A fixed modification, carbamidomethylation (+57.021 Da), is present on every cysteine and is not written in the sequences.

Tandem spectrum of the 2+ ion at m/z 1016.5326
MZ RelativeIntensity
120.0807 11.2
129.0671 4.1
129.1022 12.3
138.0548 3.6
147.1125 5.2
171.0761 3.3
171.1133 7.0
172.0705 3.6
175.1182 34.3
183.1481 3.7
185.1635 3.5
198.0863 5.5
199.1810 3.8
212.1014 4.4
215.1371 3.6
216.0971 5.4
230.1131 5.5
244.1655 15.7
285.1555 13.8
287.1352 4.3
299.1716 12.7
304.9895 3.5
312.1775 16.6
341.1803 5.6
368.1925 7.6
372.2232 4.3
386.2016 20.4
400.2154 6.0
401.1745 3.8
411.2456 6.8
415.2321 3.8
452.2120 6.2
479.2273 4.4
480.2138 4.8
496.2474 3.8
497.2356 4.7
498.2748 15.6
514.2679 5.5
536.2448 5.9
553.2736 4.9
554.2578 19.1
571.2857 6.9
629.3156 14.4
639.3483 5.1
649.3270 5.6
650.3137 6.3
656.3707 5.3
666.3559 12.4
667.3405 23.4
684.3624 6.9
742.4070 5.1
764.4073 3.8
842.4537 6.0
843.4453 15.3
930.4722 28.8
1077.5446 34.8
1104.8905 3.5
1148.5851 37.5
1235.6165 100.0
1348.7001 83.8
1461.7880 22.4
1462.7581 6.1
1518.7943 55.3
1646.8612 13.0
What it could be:
  LGNTQGIISAFSTIMSVHR (prob. 0.99)
Modifications: none
Molecular formula: C88H146N26O27S
Mass error: -3.2 ppm
Share of listed intensity explained: 84%
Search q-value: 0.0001
From protein: ATP synthase peripheral stalk subunit OSCP, mitochondrial (Atp5po, Q9DB20)
Organism: Mus musculus
Residues whose order the peaks leave open: L1-G2
Assignments: [(1235.6165, "y11"), (1348.7001, "y12"), (1518.7943, "y14"), (1148.5851, "y10"), (1077.5446, "y9"), (175.1182, "y1"), (930.4722, "y8"), (667.3405, "b7-17"), (1461.7880, "y13"), (386.2016, "b4"), (554.2578, "b6-17"), (312.1775, "y2"), (498.2748, "y4"), (843.4453, "y7"), (629.3156, "y5"), (285.1555, "b3"), (1646.8612, "y15"), (299.1716, "internal QGI"), (666.3559, "b7-18"), (120.0807, "Imm-F"), (368.1925, "b4-18"), (171.1133, "b2"), (684.3624, "b7"), (571.2857, "b6"), (411.2456, "y3"), (400.2154, "internal TQGI"), (514.2679, "b5"), (230.1131, "internal TQ"), (198.0863, "internal NT-18"), (216.0971, "internal NT"), (656.3707, "a7"), (742.4070, "y6"), (553.2736, "b6-18"), (497.2356, "b5-17"), (212.1014, "internal TQ-18"), (287.1352, "internal TQG"), (496.2474, "b5-18"), (401.1745, "internal GNTQ"), (215.1371, "internal TI"), (172.0705, "internal GN")]

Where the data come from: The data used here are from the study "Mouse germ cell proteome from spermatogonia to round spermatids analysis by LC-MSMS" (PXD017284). The biological material was derived from Mus musculus. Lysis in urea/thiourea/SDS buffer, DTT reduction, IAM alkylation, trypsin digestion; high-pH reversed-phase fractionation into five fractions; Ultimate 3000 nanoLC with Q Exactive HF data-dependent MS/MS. Conditions of this sample: material: male germ cells; fraction: fraction 5. The protease here was trypsin. These are HCD spectra acquired on Q Exactive HF.